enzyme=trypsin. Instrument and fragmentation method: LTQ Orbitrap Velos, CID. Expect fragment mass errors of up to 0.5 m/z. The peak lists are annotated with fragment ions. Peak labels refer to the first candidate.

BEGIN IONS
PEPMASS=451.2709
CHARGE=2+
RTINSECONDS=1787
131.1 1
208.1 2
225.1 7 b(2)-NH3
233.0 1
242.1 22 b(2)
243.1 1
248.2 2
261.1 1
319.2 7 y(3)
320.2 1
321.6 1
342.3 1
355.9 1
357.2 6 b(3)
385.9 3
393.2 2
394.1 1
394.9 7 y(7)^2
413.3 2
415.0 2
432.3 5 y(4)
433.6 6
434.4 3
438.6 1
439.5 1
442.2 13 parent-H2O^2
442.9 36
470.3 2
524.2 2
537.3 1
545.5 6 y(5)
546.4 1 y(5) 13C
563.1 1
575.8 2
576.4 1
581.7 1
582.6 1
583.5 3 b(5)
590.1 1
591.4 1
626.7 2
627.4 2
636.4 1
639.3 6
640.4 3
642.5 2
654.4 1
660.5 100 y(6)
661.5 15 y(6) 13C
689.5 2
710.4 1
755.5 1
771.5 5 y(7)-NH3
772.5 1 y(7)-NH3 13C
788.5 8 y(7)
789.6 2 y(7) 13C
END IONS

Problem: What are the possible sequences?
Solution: LQDLIATK
Reliability: near certain, 99%

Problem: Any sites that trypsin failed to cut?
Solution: Missed sites: 0.